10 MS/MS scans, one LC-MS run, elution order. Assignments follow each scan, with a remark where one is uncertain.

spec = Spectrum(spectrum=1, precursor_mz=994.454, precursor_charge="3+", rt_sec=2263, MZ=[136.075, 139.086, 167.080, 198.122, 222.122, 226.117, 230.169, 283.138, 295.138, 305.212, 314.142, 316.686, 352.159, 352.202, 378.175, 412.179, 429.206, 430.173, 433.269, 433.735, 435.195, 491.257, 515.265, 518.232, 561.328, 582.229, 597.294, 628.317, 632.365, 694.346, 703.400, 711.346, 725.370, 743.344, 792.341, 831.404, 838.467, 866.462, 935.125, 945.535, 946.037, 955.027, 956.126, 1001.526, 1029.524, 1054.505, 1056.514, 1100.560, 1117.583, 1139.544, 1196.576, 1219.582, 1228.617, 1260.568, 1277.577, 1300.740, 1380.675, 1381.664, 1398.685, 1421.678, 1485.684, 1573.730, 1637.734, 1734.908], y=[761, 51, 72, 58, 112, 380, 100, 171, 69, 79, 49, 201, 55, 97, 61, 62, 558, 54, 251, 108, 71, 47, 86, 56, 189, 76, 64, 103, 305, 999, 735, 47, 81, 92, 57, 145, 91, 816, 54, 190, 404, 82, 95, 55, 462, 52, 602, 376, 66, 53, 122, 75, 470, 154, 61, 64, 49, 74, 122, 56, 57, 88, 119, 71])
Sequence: [+304.2071]-QQAAYYAQTS[+79.9663]PQGM[+15.9949]PQHPPAPQGQ [0.90]; alternatively [+304.2071]-QQAAYYAQT[+79.9663]SPQGM[+15.9949]PQHPPAPQGQ [0.05]
Mods: a TMTpro tag on the N-terminus, phosphorylation on S10 and oxidation on M14
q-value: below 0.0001
Order not fixed by the main ion series: T9-S10, P11-Q12, G13-M14, P15-Q16, P19-A20, P21-Q24
Annotated peaks (best match): 429.206 (y4); 597.294 (y6); 694.346 (y7); 831.404 (y8); 1056.514 (y10); 1260.568 (y12); 1485.684 (y14); 743.344 (y14 2+); 433.269 (b1); 561.328 (b2); 632.365 (b3); 703.400 (b4); 866.462 (b5); 1029.524 (b6); 1100.560 (b7); 1228.617 (b8); 314.142 (y3-H2O); 412.179 (y4-NH3); 1139.544 (y11-CH4SO); 1196.576 (y12-CH4SO); 1421.678 (y14-CH4SO); 711.346 (y14-CH4SO 2+); 1398.685 (b10-H3PO4); 838.467 (a5); 1001.526 (a6); 198.122 (internal PQ-CO); 226.117 (internal PQ); 283.138 (internal PQG); 430.173 (internal PQGM[+15.9949]); 491.257 (internal PPAPQ); 628.317 (internal PQHPPA); 136.075 (immonium Y); 305.212 (intact tag)

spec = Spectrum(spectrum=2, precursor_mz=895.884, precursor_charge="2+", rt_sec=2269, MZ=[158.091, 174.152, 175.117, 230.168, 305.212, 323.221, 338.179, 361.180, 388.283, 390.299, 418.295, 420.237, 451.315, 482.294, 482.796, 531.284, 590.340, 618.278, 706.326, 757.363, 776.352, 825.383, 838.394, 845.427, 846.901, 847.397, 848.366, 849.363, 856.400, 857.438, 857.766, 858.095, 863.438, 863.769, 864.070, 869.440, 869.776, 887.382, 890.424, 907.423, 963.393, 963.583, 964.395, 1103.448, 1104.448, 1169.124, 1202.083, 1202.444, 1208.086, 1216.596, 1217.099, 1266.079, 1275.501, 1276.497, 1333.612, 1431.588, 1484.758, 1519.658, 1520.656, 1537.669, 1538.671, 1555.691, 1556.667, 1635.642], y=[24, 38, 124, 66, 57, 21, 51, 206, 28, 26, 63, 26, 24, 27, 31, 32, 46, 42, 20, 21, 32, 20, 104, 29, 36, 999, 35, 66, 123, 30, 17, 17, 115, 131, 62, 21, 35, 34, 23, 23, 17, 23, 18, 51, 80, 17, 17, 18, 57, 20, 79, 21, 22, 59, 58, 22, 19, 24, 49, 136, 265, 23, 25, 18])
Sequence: [+304.2071]-LGDAS[+79.9663]DTEAADGER [0.98]
Mods: a TMTpro tag on the N-terminus and phosphorylation on S5
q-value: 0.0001
Order not fixed by the main ion series: G2-D3, A4-S5, T7-E8, A9-D11, G12-E13
Annotated peaks: 175.117 (y1); 361.180 (y3); 618.278 (y6); 848.366 (y8); 963.393 (y9); 418.295 (b1); 590.340 (b3); 158.091 (y1-NH3); 1103.448 (y11-H3PO4); 1275.501 (y13-H3PO4); 845.427 (b6-H3PO4); 390.299 (a1); 846.901 (precursor-H3PO4 2+); 305.212 (intact tag); 964.395 (y9 isotope)

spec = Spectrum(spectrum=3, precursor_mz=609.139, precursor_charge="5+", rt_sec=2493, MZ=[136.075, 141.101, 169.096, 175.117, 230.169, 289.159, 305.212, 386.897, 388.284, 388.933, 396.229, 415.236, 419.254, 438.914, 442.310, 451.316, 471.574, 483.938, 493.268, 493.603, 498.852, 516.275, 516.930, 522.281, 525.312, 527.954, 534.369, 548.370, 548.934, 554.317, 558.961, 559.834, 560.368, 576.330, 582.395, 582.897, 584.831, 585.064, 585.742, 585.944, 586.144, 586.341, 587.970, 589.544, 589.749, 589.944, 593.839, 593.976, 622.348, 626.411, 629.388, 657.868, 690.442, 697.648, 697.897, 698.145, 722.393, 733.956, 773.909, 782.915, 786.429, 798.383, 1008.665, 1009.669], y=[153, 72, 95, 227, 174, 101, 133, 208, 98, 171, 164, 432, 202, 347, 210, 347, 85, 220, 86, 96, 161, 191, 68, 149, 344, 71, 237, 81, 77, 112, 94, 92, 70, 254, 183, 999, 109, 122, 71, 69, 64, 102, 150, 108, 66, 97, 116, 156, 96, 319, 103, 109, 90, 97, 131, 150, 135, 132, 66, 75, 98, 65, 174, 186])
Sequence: [+304.2071]-QK[+304.2071]S[+79.9663]DHGAYSQSPAIK[+304.2071]K[+304.2071] [0.99]
Mods: a TMTpro tag on the N-terminus, a TMTpro tag on K2, phosphorylation on S3, a TMTpro tag on K15 and a TMTpro tag on K16
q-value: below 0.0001
Order not fixed by the main ion series: Q1-A7
Annotated peaks: 451.316 (y1); 442.310 (y2 2+); 498.852 (y3 2+); 534.369 (y4 2+); 582.897 (y5 2+); 388.933 (y5 3+); 626.411 (y6 2+); 690.442 (y7 2+); 733.956 (y8 2+); 471.574 (b7 3+); 525.312 (b4-H3PO4 2+); 593.839 (b5-H3PO4 2+); 622.348 (b6-H3PO4 2+); 657.868 (b7-H3PO4 2+); 782.915 (b9-H3PO4 2+); 589.544 (precursor-H3PO4 5+); 136.075 (immonium Y); 305.212 (intact tag); 589.749 (precursor-H3PO4 5+ isotope); 589.944 (precursor-H3PO4 5+ 2nd isotope)

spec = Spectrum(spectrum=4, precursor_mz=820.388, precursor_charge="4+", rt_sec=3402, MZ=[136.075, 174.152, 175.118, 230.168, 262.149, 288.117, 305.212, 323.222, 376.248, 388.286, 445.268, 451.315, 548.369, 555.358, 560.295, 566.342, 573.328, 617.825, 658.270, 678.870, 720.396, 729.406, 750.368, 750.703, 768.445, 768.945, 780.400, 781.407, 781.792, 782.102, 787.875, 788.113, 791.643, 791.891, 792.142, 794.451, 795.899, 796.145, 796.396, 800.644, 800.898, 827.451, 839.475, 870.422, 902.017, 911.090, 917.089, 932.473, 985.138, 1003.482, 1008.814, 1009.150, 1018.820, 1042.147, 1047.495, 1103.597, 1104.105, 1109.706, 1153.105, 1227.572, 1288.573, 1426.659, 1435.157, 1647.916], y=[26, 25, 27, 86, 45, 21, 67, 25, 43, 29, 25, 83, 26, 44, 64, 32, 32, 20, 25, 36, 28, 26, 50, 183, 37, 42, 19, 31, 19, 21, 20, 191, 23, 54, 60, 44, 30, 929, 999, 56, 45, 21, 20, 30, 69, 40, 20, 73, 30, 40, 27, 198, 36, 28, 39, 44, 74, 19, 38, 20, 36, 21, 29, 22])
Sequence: [+304.2071]-AQS[+79.9663]FPDNRQEYSDRETQLYDK[+304.2071] [0.75]; alternatively [+304.2071]-AQSFPDNRQEY[+79.9663]SDRETQLYDK[+304.2071] [0.05]
Protein match: Mitogen-activated protein kinase kinase kinase 3 (MAP3K3, Q99759)
Protein's organism: Homo sapiens
Annotated peaks (best match): 451.315 (y1); 566.342 (y2); 729.406 (y3); 678.870 (y8 2+); 750.368 (y15 3+); 376.248 (b1); 573.328 (b3-H3PO4); 720.396 (b4-H3PO4); 932.473 (b6-H3PO4); 795.899 (precursor-H3PO4 4+); 136.075 (immonium Y); 305.212 (intact tag)

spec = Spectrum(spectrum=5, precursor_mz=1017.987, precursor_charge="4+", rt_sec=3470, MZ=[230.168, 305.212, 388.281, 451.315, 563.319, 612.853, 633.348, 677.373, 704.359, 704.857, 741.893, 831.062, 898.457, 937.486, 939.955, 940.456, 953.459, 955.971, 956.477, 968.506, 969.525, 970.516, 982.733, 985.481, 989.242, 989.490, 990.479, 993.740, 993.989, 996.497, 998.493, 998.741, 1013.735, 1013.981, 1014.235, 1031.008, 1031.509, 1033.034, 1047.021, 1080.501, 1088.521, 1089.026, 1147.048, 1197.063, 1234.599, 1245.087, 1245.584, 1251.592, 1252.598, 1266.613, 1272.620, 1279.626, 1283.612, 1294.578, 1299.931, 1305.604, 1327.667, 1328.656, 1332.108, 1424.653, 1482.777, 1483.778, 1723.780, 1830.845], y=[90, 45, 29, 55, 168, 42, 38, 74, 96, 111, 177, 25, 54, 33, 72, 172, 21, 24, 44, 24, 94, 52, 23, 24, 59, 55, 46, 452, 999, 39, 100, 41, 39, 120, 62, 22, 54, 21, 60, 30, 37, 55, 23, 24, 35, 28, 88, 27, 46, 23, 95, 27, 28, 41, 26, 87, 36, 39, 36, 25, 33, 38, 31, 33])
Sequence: [+304.2071]-SK[+304.2071]EGDVEEPTDDS[+79.9663]LPTTGDAGGREPMEEK[+304.2071] [0.90]
Mods: a TMTpro tag on the N-terminus, a TMTpro tag on K2, phosphorylation on S13 and a TMTpro tag on K29
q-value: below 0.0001
Protein match: General transcription factor 3C polypeptide 4 (GTF3C4, Q9UKN8)
Protein's organism: Homo sapiens
Order not fixed by the main ion series: S1-D5, P9-D11, P15-T17, G18-D19, A20-E24, P25-E28
Annotated peaks: 451.315 (y1); 937.486 (y5); 704.359 (y10 2+); 939.955 (y15 2+); 996.497 (y16 2+); 563.319 (b5 2+); 612.853 (b6 2+); 677.373 (b7 2+); 1482.777 (b8); 741.893 (b8 2+); 898.457 (b11 2+); 955.971 (b12 2+); 1245.584 (b17 2+); 1031.008 (y17-H3PO4 2+); 1088.521 (y18-H3PO4 2+); 1245.087 (y21-H3PO4 2+); 990.479 (b13-H3PO4 2+); 1047.021 (b14-H3PO4 2+); 305.212 (intact tag); 704.857 (y10 2+ isotope); 956.477 (b12 2+ isotope); 1089.026 (y18-H3PO4 2+ isotope); 1483.778 (b8 isotope)

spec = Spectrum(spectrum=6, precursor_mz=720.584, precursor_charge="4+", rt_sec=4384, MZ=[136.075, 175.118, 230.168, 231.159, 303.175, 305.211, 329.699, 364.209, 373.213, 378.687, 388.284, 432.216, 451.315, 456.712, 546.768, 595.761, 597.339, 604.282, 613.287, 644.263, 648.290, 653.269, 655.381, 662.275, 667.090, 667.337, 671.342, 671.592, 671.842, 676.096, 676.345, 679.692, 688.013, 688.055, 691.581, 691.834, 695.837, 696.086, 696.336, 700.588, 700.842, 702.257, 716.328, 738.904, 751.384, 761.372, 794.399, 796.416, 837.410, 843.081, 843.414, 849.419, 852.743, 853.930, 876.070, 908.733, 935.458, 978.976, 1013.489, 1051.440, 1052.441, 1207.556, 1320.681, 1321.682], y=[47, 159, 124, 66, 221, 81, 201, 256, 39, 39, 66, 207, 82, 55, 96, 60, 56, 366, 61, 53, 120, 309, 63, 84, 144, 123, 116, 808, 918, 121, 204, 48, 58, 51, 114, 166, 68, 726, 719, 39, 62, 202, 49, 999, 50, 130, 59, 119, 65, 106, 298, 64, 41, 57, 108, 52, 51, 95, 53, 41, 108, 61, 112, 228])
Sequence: [+304.2071]-RQS[+79.9663]S[+79.9663]SYDDPWK[+304.2071]ITDEQR [0.55]; alternatively [+304.2071]-RQS[+79.9663]SS[+79.9663]YDDPWK[+304.2071]ITDEQR [0.45]
Annotated peaks (best match): 175.118 (y1); 303.175 (y2); 432.216 (y3); 648.290 (y5); 761.372 (y6); 597.339 (y7 2+); 738.904 (y9 2+); 796.416 (y10 2+); 853.930 (y11 2+); 935.458 (y12 2+); 978.976 (y13 2+); 231.159 (b1 2+); 378.687 (b3 2+); 702.257 (b8 2+); 1013.489 (y14-H3PO4 2+); 329.699 (b3-H3PO4 2+); 456.712 (b5-H3PO4 2+); 595.761 (b7-H3PO4 2+); 653.269 (b8-H3PO4 2+); 696.086 (precursor-H3PO4 4+); 716.328 (precursor-NH3 4+); 136.075 (immonium Y); 305.211 (intact tag); 696.336 (precursor-H3PO4 4+ isotope)

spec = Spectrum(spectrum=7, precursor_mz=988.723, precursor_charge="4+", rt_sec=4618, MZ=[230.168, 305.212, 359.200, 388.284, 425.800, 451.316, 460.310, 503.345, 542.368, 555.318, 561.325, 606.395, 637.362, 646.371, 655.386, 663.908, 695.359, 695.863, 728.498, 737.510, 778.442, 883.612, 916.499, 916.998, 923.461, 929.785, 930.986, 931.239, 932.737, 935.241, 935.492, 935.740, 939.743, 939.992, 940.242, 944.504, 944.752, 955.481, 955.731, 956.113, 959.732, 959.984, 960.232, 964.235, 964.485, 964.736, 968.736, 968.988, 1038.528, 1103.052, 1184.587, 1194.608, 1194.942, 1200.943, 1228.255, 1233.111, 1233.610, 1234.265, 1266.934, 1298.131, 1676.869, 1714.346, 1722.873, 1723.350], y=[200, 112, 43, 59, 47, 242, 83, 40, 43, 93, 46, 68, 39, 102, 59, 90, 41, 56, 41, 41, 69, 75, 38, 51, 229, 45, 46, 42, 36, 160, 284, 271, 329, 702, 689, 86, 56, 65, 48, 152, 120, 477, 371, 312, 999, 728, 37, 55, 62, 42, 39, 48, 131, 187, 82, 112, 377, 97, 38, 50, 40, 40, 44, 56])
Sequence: [+304.2071]-K[+304.2071]LS[+79.9663]SSS[+79.9663]EPYEEDEFNDDQSIK[+304.2071]K[+304.2071] [0.35]; alternatively [+304.2071]-K[+304.2071]LS[+79.9663]SS[+79.9663]SEPYEEDEFNDDQSIK[+304.2071]K[+304.2071] [0.30]; alternatively [+304.2071]-K[+304.2071]LS[+79.9663]S[+79.9663]SSEPYEEDEFNDDQSIK[+304.2071]K[+304.2071] [0.20]
Annotated peaks (best match): 451.316 (y1); 883.612 (y2); 542.368 (y4 2+); 606.395 (y5 2+); 663.908 (y6 2+); 778.442 (y8 2+); 916.499 (y10 2+); 1038.528 (y12 2+); 1103.052 (y13 2+); 1184.587 (y14 2+); 1233.111 (y15 2+); 737.510 (b1); 425.800 (b2 2+); 460.310 (b3-H3PO4 2+); 695.359 (b7-H3PO4 2+); 964.235 (precursor-H3PO4 4+); 305.212 (intact tag); 695.863 (b7-H3PO4 2+ isotope); 916.998 (y10 2+ isotope); 964.485 (precursor-H3PO4 4+ isotope); 964.736 (precursor-H3PO4 4+ 2nd isotope)

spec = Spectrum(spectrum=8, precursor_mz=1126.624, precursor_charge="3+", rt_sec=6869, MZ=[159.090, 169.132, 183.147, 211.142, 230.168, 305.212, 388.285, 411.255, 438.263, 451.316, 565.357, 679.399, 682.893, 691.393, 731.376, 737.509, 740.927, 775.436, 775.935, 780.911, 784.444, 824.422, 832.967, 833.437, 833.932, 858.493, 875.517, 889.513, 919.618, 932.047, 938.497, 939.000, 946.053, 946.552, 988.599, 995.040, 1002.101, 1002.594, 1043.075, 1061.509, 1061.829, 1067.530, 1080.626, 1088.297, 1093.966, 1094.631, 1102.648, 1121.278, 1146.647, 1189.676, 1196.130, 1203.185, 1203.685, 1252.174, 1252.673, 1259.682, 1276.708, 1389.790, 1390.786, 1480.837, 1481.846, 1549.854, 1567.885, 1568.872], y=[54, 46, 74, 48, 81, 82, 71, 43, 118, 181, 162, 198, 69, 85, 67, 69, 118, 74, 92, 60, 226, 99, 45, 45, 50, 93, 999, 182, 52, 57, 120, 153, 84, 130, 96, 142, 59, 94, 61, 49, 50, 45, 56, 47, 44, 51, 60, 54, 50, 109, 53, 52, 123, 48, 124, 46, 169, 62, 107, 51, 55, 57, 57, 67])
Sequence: [+304.2071]-K[+304.2071]LS[+79.9663]NSSSSVSPLILSSNLPVNNK[+304.2071] [0.25]; alternatively [+304.2071]-K[+304.2071]LSNSS[+79.9663]SSVSPLILSSNLPVNNK[+304.2071] [0.20]; alternatively [+304.2071]-K[+304.2071]LSNSSSS[+79.9663]VSPLILSSNLPVNNK[+304.2071] [0.20]; alternatively [+304.2071]-K[+304.2071]LSNSSS[+79.9663]SVSPLILSSNLPVNNK[+304.2071] [0.20]
Annotated peaks (best match): 451.316 (y1); 565.357 (y2); 679.399 (y3); 875.517 (y5); 438.263 (y5 2+); 988.599 (y6); 1102.648 (y7); 1189.676 (y8); 1276.708 (y9); 1389.790 (y10); 737.509 (b1); 833.437 (b10 2+); 938.497 (b12 2+); 995.040 (b13 2+); 1252.174 (b18 2+); 858.493 (y5-NH3); 1259.682 (y9-NH3); 919.618 (b3-H3PO4); 691.393 (b8-H3PO4 2+); 731.376 (b8-H2O 2+); 1480.837 (b9-H3PO4); 740.927 (b9-H3PO4 2+); 780.911 (b9-H2O 2+); 1567.885 (b10-H3PO4); 784.444 (b10-H3PO4 2+); 824.422 (b10-H2O 2+); 832.967 (b11-H3PO4 2+); 889.513 (b12-H3PO4 2+); 946.053 (b13-H3PO4 2+); 1002.594 (b14-H3PO4 2+); 1043.075 (b14-NH3 2+); 1146.647 (b17-H3PO4 2+); 1203.185 (b18-H3PO4 2+); 1093.966 (precursor-H3PO4 3+); 183.147 (internal PL-CO); 211.142 (internal PL); 411.255 (internal SPLI); 305.212 (intact tag); 833.932 (b10 2+ isotope); 939.000 (b12 2+ isotope); 946.552 (b13-H3PO4 2+ isotope); 1203.685 (b18-H3PO4 2+ isotope); 1252.673 (b18 2+ isotope); 1481.846 (b9-H3PO4 isotope)

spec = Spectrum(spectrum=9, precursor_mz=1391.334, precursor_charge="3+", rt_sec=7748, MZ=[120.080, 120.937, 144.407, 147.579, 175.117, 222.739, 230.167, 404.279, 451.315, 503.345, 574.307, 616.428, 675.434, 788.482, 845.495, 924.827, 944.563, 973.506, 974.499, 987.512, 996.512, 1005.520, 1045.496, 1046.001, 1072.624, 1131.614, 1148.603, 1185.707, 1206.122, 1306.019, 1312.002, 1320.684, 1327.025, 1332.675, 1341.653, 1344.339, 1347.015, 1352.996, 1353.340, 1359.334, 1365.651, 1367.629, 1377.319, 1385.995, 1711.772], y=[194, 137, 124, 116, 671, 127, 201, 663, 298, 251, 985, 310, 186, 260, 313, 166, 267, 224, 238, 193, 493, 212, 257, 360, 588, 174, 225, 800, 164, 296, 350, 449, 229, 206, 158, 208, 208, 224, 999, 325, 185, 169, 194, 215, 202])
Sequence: [+304.2071]-VVLGDGVQLPPGDYSTTPGGTLFS[+79.9663]TT[+79.9663]PGGTRIIYDR [0.05]; alternatively [+304.2071]-VVLGDGVQLPPGDYS[+79.9663]TTPGGTLFSTT[+79.9663]PGGTRIIYDR [0.05]; alternatively [+304.2071]-VVLGDGVQLPPGDYSTT[+79.9663]PGGTLFSTT[+79.9663]PGGTRIIYDR [0.05]; alternatively [+304.2071]-VVLGDGVQLPPGDYS[+79.9663]TT[+79.9663]PGGTLFSTTPGGTRIIYDR [0.05]
Annotated peaks (best match): 175.117 (y1); 574.307 (y10 2+); 404.279 (b1); 503.345 (b2); 616.428 (b3); 788.482 (b5); 845.495 (b6); 944.563 (b7); 1072.624 (b8); 1185.707 (b9); 120.080 (immonium F)

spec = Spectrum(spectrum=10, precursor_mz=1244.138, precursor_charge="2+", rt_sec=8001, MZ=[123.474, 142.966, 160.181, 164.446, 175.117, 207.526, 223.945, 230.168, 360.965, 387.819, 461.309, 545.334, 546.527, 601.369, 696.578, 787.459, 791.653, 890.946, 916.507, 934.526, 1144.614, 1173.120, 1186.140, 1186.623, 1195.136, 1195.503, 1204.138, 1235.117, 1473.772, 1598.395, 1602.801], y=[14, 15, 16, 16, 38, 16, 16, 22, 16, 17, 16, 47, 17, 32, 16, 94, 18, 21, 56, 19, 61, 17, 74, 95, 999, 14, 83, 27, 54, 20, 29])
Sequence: [+304.2071]-RAS[+79.9663]LSDLTDLEDIEGLTVR [0.65]; alternatively [+304.2071]-RASLS[+79.9663]DLTDLEDIEGLTVR [0.20]
Annotated peaks (best match): 175.117 (y1); 545.334 (y5); 787.459 (y7); 1144.614 (y10); 1473.772 (y13); 461.309 (b1); 601.369 (b3-H3PO4); 916.507 (b6-H3PO4); 1602.801 (b12-H3PO4); 1195.136 (precursor-H3PO4 2+); 1235.117 (precursor-H2O 2+)

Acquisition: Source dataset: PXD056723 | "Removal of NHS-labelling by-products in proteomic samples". Species in the dataset: Homo sapiens and Bos taurus. Tryptic digests labelled with TMTpro, quenched/treated with Tris, hydroxylamine or methylamine (or methanol, ammonium hydroxide for protein mix, 3 h); channels pooled and phosphopeptides enriched with magnetic Zr IMAC beads; LC-MS/MS on Orbitrap Ascend. Conditions of this sample: strain: Expi293; material: cell line tryptic peptides; treatment: pooled quench conditions; extract: phosphopeptide enriched (Zr IMAC); pooled channels: Tris, hydroxylamine, methylamine quench. Digestion was done with trypsin. Setup: Orbitrap Ascend, HCD.